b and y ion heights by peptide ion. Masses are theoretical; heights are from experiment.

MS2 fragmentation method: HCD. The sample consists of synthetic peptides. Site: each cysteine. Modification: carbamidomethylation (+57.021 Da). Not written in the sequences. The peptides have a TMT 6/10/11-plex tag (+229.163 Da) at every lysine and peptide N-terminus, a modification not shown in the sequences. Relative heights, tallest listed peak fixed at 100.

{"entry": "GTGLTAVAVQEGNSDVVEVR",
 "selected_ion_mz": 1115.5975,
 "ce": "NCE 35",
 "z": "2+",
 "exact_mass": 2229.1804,
 "data": [[175.119, 58, "y1"], [274.187, 68, "y2"], [287.192, 22, "b1"], [388.239, 18, "b2"], [403.230, 12, "y3"], [445.261, 30, "b3"], [558.345, 49, "b4"], [601.367, 100, "y5"], [659.393, 76, "b5"], [730.430, 91, "b6"], [829.498, 90, "b7"], [900.535, 80, "b8"], [974.490, 46, "y9"], [999.604, 54, "b9"], [1103.533, 16, "y10"], [1127.662, 19, "b10"], [1231.591, 28, "y11"], [1256.705, 27, "b11"], [1330.660, 35, "y12"], [1401.697, 70, "y13"], [1500.765, 29, "y14"], [1571.802, 42, "y15"], [1629.828, 24, "b15"], [1672.850, 28, "y16"]]}

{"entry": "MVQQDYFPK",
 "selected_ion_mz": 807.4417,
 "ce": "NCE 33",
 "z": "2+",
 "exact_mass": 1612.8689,
 "data": [[361.211, 33, "b1"], [376.276, 11, "y1"], [460.279, 25, "b2"], [473.328, 100, "y2"], [588.338, 18, "b3"], [620.397, 16, "y3"], [716.396, 10, "b4"], [783.460, 28, "y4"], [831.423, 55, "b5"], [898.487, 10, "y5"], [994.487, 22, "b6"], [1026.546, 7, "y6"], [1141.555, 27, "b7"], [1154.604, 11, "y7"], [1253.673, 9, "y8"]]}

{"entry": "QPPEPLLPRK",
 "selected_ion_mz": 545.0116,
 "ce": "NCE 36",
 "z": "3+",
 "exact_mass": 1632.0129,
 "data": [[315.218, 3, "y3 2+"], [358.229, 42, "b1"], [371.760, 2, "y4 2+"], [376.276, 8, "y1"], [455.282, 3, "b2"], [476.829, 49, "y6 2+"], [541.350, 2, "y7 2+"], [589.877, 18, "y8 2+"], [638.403, 100, "y9 2+"], [681.377, 26, "b4"], [891.514, 6, "b6"], [952.651, 6, "y6"], [1004.598, 2, "b7"], [1081.693, 2, "y7"], [1178.746, 5, "y8"], [1275.799, 3, "y9"]]}

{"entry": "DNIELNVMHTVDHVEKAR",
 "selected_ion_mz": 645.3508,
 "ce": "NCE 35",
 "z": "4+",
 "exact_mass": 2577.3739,
 "data": [[175.119, 47, "y1"], [246.156, 3, "y2"], [302.211, 6, "y3 2+"], [345.197, 19, "b1"], [416.266, 6, "y5 2+"], [459.240, 36, "b2"], [474.267, 14, "y10 3+"], [484.796, 100, "y6 2+"], [517.947, 6, "y11 3+"], [542.309, 8, "y7 2+"], [572.324, 50, "b3"], [588.984, 3, "y13 3+"], [591.843, 28, "y8 2+"], [603.414, 3, "y3"], [642.367, 89, "y9 2+"], [648.334, 3, "b9 2+"], [698.858, 6, "b10 2+"], [701.367, 94, "b4"], [710.897, 75, "y10 2+"], [732.457, 8, "y4"], [776.417, 44, "y11 2+"], [802.095, 3, "b17 3+"], [805.906, 6, "b12 2+"], [814.451, 39, "b5"], [825.951, 8, "y12 2+"], [831.525, 6, "y5"], [882.972, 8, "y13 2+"], [928.494, 58, "b6"], [968.584, 11, "y6"], [1027.562, 17, "b7"], [1083.611, 6, "y7"], [1158.603, 8, "b8"], [1283.727, 6, "y9"]]}

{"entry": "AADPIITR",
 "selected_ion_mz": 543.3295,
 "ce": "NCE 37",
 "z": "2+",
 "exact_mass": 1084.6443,
 "data": [[175.119, 21, "y1"], [276.167, 3, "y2"], [301.207, 7, "b1"], [372.244, 5, "b2"], [487.271, 68, "b3"], [584.324, 10, "b4"], [599.388, 100, "y5"], [697.408, 22, "b5"], [714.414, 1, "y6"], [785.452, 3, "y7"], [810.492, 4, "b6"]]}

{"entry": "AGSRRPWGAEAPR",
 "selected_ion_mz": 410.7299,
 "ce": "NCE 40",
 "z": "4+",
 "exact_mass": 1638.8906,
 "data": [[136.589, 9, "y2 2+"], [172.108, 2, "y3 2+"], [175.119, 100, "y1"], [272.172, 63, "y2"], [301.185, 5, "b4 2+"], [301.207, 13, "b1"], [343.209, 75, "y3"], [358.229, 35, "b2"], [366.544, 11, "b8 3+"], [379.235, 5, "b5 2+"], [390.223, 10, "b9 3+"], [427.762, 7, "b6 2+"], [433.237, 34, "b10 3+"], [445.261, 9, "b3"], [456.916, 6, "b11 3+"], [472.251, 52, "y4"], [489.267, 4, "b12 3+"], [520.275, 9, "y9 2+"], [543.289, 22, "y5"], [549.312, 11, "b8 2+"], [584.831, 9, "b9 2+"], [600.310, 43, "y6"], [641.842, 3, "y11 2+"], [649.352, 16, "b10 2+"], [786.389, 12, "y7"], [883.442, 19, "y8"]]}

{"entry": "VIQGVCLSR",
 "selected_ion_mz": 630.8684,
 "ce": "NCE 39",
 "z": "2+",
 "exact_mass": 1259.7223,
 "data": [[175.119, 65, "y1"], [262.151, 11, "y2"], [329.239, 100, "b1"], [375.235, 10, "y3"], [442.323, 40, "b2"], [535.266, 7, "y4"], [570.381, 28, "b3"], [627.403, 55, "b4"], [634.334, 4, "y5"], [691.356, 21, "y6"], [726.471, 39, "b5"], [819.414, 21, "y7"], [886.502, 20, "b6"], [932.498, 39, "y8"], [999.586, 4, "b7"]]}

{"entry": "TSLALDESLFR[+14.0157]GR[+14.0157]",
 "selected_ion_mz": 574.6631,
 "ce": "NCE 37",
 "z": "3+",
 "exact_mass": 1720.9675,
 "data": [[189.135, 12, "y1"], [208.640, 2, "y3 2+"], [246.156, 14, "y2"], [282.174, 2, "y4 2+"], [331.218, 10, "b1"], [338.716, 4, "y5 2+"], [382.232, 41, "y6 2+"], [418.250, 12, "b2"], [446.754, 100, "y7 2+"], [504.267, 6, "y8 2+"], [531.334, 32, "b3"], [560.809, 4, "y9 2+"], [563.341, 1, "y4"], [596.328, 7, "y10 2+"], [602.371, 66, "b4"], [652.870, 5, "y11 2+"], [696.386, 16, "y12 2+"], [715.455, 14, "b5"], [738.917, 4, "b11 2+"], [763.457, 4, "y6"], [767.427, 5, "b12 2+"], [830.482, 43, "b6"], [892.500, 2, "y7"], [959.525, 9, "b7"], [1007.527, 1, "y8"], [1046.557, 8, "b8"]]}

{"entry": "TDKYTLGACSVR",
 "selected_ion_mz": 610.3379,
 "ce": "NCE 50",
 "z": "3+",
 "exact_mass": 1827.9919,
 "data": [[175.119, 100, "y1"], [274.187, 13, "y2"], [331.218, 15, "b1"], [361.219, 11, "y3"], [402.255, 21, "b3 2+"], [446.245, 69, "b2"], [483.787, 20, "b4 2+"], [521.250, 6, "y4"], [534.310, 30, "b5 2+"], [590.853, 11, "b6 2+"], [592.287, 6, "y5"], [619.363, 25, "b7 2+"], [649.309, 17, "y6"], [654.882, 3, "b8 2+"], [692.384, 1, "y10 2+"], [762.393, 13, "y7"], [803.503, 1, "b3"], [863.440, 12, "y8"], [966.566, 2, "b4"], [1026.504, 7, "y9"], [1237.719, 1, "b7"]]}

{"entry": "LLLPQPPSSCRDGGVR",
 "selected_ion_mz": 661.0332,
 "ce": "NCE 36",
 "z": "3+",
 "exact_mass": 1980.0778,
 "data": [[175.119, 38, "y1"], [274.187, 1, "y2"], [343.254, 44, "b1"], [388.230, 52, "y4"], [410.198, 3, "y7 2+"], [453.714, 1, "y8 2+"], [456.338, 50, "b2"], [503.257, 5, "y5"], [545.757, 3, "y10 2+"], [569.422, 100, "b3"], [594.283, 29, "y11 2+"], [658.312, 2, "y12 2+"], [666.475, 2, "b4"], [706.839, 48, "y13 2+"], [739.921, 2, "b11 2+"], [763.381, 17, "y14 2+"], [794.534, 31, "b5"], [797.435, 23, "b12 2+"], [819.923, 19, "y15 2+"], [854.456, 5, "b14 2+"], [903.990, 16, "b15 2+"], [1090.506, 2, "y10"], [1187.559, 6, "y11"], [1412.670, 3, "y13"]]}

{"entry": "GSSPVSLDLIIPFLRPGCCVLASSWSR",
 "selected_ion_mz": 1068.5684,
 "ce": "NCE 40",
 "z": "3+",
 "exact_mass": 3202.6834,
 "data": [[175.119, 37, "y1"], [262.151, 7, "y2"], [287.192, 16, "b1"], [374.224, 27, "b2"], [448.230, 4, "y3"], [461.256, 49, "b3"], [535.262, 4, "y4"], [558.308, 3, "b4"], [622.294, 5, "y5"], [657.377, 44, "b5"], [693.331, 8, "y6"], [744.409, 29, "b6"], [806.416, 6, "y7"], [857.493, 9, "b7"], [905.484, 7, "y8"], [913.043, 3, "b15 2+"], [946.967, 11, "y16 2+"], [972.520, 100, "b8"], [1003.509, 6, "y17 2+"], [1060.051, 3, "y18 2+"], [1065.515, 4, "y9"], [1085.604, 43, "b9"], [1116.593, 42, "y19 2+"], [1174.106, 4, "y20 2+"], [1198.688, 18, "b10"], [1230.648, 3, "y21 2+"], [1274.164, 6, "y22 2+"], [1282.567, 4, "y11"], [1311.772, 6, "b11"], [1372.225, 6, "y24 2+"], [1379.620, 33, "y12"]]}